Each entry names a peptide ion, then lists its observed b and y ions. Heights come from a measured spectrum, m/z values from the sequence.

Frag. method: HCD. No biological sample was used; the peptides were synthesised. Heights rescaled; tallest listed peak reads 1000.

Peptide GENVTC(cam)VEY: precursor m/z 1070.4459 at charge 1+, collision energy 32
x:182.081 y:30 ann:y1+
x:187.071 y:350 ann:b2+
x:301.114 y:1000 ann:b3+
x:311.124 y:50 ann:y2+
x:400.183 y:480 ann:b4+
x:410.192 y:80 ann:y3+
x:501.230 y:330 ann:b5+
x:661.261 y:230 ann:b6+
x:760.329 y:110 ann:b7+

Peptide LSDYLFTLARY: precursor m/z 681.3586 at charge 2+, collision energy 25
x:182.081 y:10 ann:y1+
x:201.123 y:130 ann:b2+
x:316.150 y:210 ann:b3+
x:338.182 y:80 ann:y2+
x:409.219 y:150 ann:y3+
x:479.214 y:270 ann:b4+
x:522.303 y:140 ann:y4+
x:590.822 y:70 ann:b10++
x:592.298 y:170 ann:b5+
x:623.351 y:420 ann:y5+
x:739.366 y:60 ann:b6+
x:770.420 y:1000 ann:y6+
x:840.414 y:30 ann:b7+
x:883.504 y:440 ann:y7+
x:953.498 y:10 ann:b8+
x:1046.567 y:160 ann:y8+
x:1161.594 y:260 ann:y9+
x:1180.636 y:10 ann:b10+
x:1248.626 y:160 ann:y10+

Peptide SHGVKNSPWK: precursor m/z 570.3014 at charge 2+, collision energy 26
x:147.113 y:130 ann:y1+
x:225.098 y:770 ann:b2+
x:282.120 y:100 ann:b3+
x:381.188 y:120 ann:b4+
x:430.245 y:90 ann:y3+
x:497.249 y:110 ann:b9++
x:517.277 y:60 ann:y4+
x:526.785 y:300 ann:y9++
x:631.320 y:100 ann:y5+
x:710.358 y:70 ann:b7+
x:759.415 y:180 ann:y6+
x:858.483 y:70 ann:y7+
x:915.505 y:1000 ann:y8+
x:993.490 y:170 ann:b9+

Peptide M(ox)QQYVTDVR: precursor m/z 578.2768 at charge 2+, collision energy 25
x:175.119 y:100 ann:y1+
x:274.187 y:1000 ann:y2+
x:276.101 y:630 ann:b2+
x:389.214 y:130 ann:y3+
x:404.160 y:400 ann:b3+
x:440.730 y:10 ann:y7++
x:490.262 y:500 ann:y4+
x:504.759 y:20 ann:y8++
x:567.223 y:240 ann:b4+
x:589.330 y:450 ann:y5+
x:666.292 y:190 ann:b5+
x:752.394 y:790 ann:y6+
x:767.339 y:30 ann:b6+
x:880.452 y:770 ann:y7+
x:882.366 y:170 ann:b7+
x:981.435 y:20 ann:b8+
x:1008.511 y:70 ann:y8+

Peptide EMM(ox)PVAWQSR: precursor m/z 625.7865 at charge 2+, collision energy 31
x:175.119 y:40 ann:y1+
x:261.090 y:50 ann:b2+
x:262.151 y:40 ann:y2+
x:390.210 y:60 ann:y3+
x:408.126 y:80 ann:b3+
x:422.227 y:70 ann:y7++
x:495.745 y:70 ann:y8++
x:576.289 y:170 ann:y4+
x:647.326 y:270 ann:y5+
x:746.394 y:60 ann:y6+
x:843.447 y:1000 ann:y7+
x:990.483 y:40 ann:y8+

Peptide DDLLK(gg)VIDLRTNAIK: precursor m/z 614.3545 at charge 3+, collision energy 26
x:147.113 y:80 ann:y1+
x:231.061 y:160 ann:b2+
x:260.197 y:20 ann:y2+
x:344.145 y:430 ann:b3+
x:408.259 y:890 ann:y7++
x:457.229 y:120 ann:b4+
x:465.772 y:120 ann:y8++
x:522.314 y:160 ann:y9++
x:571.848 y:500 ann:y10++
x:692.917 y:1000 ann:y11++
x:699.367 y:70 ann:b5+
x:749.459 y:690 ann:y12++
x:791.433 y:40 ann:b13++
x:798.436 y:50 ann:b6+
x:806.001 y:200 ann:y13++
x:815.510 y:20 ann:y7+
x:847.975 y:20 ann:b14++
x:911.520 y:30 ann:b7+
x:1026.547 y:80 ann:b8+
x:1043.621 y:10 ann:y9+

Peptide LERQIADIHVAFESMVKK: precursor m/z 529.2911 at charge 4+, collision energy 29
x:147.113 y:240 ann:y1+
x:243.134 y:40 ann:b2+
x:253.162 y:130 ann:y4++
x:264.150 y:50 ann:b4++
x:275.208 y:210 ann:y2+
x:296.678 y:500 ann:y5++
x:320.692 y:60 ann:b5++
x:374.276 y:380 ann:y3+
x:392.546 y:320 ann:y10+++
x:413.725 y:70 ann:b7++
x:416.235 y:160 ann:b11+++
x:430.241 y:680 ann:y11+++
x:434.733 y:70 ann:y7++
x:470.252 y:140 ann:y8++
x:492.262 y:40 ann:y13+++
x:505.317 y:310 ann:y4+
x:508.272 y:60 ann:b13+++
x:519.786 y:320 ann:y9++
x:527.294 y:260 ann:b4+
x:538.796 y:690 ann:b9++
x:588.330 y:710 ann:b10++
x:592.349 y:730 ann:y5+
x:623.849 y:890 ann:b11++
x:624.677 y:140 ann:y16+++
x:644.858 y:180 ann:y11++
x:667.691 y:420 ann:y17+++
x:697.383 y:720 ann:b12++
x:702.371 y:350 ann:y12++
x:721.391 y:210 ann:y6+
x:737.890 y:450 ann:y13++
x:761.904 y:620 ann:b13++
x:805.420 y:370 ann:b14++
x:826.442 y:1000 ann:b7+
x:868.460 y:150 ann:y7+
x:939.497 y:570 ann:y8+
x:1038.565 y:80 ann:y9+

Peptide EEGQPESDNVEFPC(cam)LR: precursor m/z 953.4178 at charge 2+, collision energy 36
x:175.119 y:180 ann:y1+
x:259.092 y:210 ann:b2+
x:288.203 y:30 ann:y2+
x:316.114 y:30 ann:b3+
x:444.173 y:30 ann:b4+
x:448.234 y:50 ann:y3+
x:545.286 y:1000 ann:y4+
x:692.355 y:720 ann:y5+
x:731.835 y:90 ann:y12++
x:821.397 y:610 ann:y6+
x:920.466 y:210 ann:y7+
x:1034.509 y:520 ann:y8+
x:1149.536 y:170 ann:y9+
x:1236.568 y:540 ann:y10+
x:1365.610 y:130 ann:y11+
x:1462.663 y:850 ann:y12+

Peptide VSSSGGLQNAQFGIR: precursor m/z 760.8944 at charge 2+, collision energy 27
x:175.119 y:250 ann:y1+
x:187.108 y:170 ann:b2+
x:288.203 y:60 ann:y2+
x:345.224 y:350 ann:y3+
x:361.172 y:30 ann:b4+
x:418.193 y:40 ann:b5+
x:467.249 y:30 ann:y8++
x:475.215 y:40 ann:b6+
x:492.293 y:400 ann:y4+
x:580.812 y:130 ann:y11++
x:588.299 y:130 ann:b7+
x:620.352 y:430 ann:y5+
x:624.328 y:220 ann:y12++
x:667.844 y:360 ann:y13++
x:691.389 y:450 ann:y6+
x:711.360 y:240 ann:y14++
x:716.357 y:80 ann:b8+
x:805.432 y:860 ann:y7+
x:830.400 y:60 ann:b9+
x:901.437 y:80 ann:b10+
x:933.490 y:1000 ann:y8+
x:1029.496 y:60 ann:b11+
x:1046.574 y:270 ann:y9+
x:1103.596 y:430 ann:y10+
x:1160.617 y:520 ann:y11+
x:1176.564 y:50 ann:b12+
x:1247.649 y:250 ann:y12+
x:1334.681 y:240 ann:y13+
x:1421.713 y:80 ann:y14+

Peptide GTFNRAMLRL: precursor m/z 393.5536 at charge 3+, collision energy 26
x:132.102 y:87 ann:y1+
x:159.076 y:65 ann:b2+
x:288.203 y:33 ann:y2+
x:380.237 y:22 ann:y6++
x:401.287 y:98 ann:y3+
x:437.258 y:261 ann:y7++
x:510.792 y:1000 ann:y8++
x:532.328 y:33 ann:y4+
x:561.316 y:11 ann:y9++
x:603.365 y:22 ann:y5+